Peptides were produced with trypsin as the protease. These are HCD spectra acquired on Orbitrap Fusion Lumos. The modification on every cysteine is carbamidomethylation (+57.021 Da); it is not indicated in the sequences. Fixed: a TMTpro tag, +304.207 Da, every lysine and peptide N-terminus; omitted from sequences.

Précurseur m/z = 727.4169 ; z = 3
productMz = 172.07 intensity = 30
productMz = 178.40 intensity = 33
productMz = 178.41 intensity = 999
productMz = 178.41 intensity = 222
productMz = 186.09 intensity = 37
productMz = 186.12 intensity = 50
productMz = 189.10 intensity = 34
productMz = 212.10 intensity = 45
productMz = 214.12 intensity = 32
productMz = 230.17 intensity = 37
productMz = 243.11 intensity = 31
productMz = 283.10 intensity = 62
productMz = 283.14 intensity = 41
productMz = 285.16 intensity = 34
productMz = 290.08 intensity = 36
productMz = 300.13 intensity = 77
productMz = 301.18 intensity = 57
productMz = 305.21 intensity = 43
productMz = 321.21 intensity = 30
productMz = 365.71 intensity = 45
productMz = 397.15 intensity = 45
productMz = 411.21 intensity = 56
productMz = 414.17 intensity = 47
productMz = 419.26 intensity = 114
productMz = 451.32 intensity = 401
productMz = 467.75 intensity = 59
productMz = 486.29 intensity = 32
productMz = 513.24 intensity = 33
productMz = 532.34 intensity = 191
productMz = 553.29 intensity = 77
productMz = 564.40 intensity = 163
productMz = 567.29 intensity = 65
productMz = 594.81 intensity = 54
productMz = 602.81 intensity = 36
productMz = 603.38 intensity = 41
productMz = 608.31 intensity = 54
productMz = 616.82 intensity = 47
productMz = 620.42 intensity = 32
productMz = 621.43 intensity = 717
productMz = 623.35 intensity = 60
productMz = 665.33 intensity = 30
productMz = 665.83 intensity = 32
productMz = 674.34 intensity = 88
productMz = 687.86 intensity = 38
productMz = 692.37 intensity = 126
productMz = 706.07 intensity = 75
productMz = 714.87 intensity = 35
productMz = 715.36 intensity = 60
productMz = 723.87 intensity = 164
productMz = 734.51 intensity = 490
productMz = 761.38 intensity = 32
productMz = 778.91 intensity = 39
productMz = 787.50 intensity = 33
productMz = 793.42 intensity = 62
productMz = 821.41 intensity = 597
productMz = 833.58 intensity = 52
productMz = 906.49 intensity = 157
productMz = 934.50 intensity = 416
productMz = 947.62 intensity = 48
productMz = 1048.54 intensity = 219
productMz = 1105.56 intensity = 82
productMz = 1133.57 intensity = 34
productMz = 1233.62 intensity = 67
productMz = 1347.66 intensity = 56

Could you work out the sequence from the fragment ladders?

The precursor at m/z 727.4169, charge 3+, has a neutral mass of 2179.229 Da.

y series, C-terminal end first, starting from the mass of water plus a proton (19.018):
y1 451.32: +432.30 = K(+304.21)
y2 564.40: +113.08 = L/I
y3 621.43: +57.03 = G
y4 734.51: +113.08 = L/I
y5 833.58: +99.07 = V
y6 947.62: +114.04 = N
Subtract the last y ion from the whole peptide (MH+): 1232.62 = unidentified residues

The b series is read from the N-terminus and starts from a proton (1.007):
b1 419.26: +418.25 = N with the terminal +304.21
b2 532.34: +113.08 = L/I
b3 692.37: +160.03 = C(+57.02)
b4 821.41: +129.04 = E
b5 934.50: +113.09 = L/I
b6 1048.54: +114.04 = N
b7 1105.56: +57.02 = G
b8 1233.62: +128.06 = Q
b9 1347.66: +114.04 = N

The peptide comes out as NICEINGQNVIGLK, calculated mass 2179.228 Da. These steps cannot tell L from I.

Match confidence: 0.99
Assignments:
172.07	int(NG)
186.09	int(GQ)
186.12	int(NV-28)
214.12	int(NV)
243.11	int(QN)
285.16	int(ING)
290.08	int(CE)
300.13	int(NGQ)
305.21	intact tag
414.17	int(NGQN)
419.26	b1
451.32	y1
532.34	b2
564.40	y2
621.43	y3
692.37	b3
734.51	y4
793.42	a4
821.41	b4
833.58	y5
934.50	b5
947.62	y6
1048.54	b6
1105.56	b7
1233.62	b8
1347.66	b9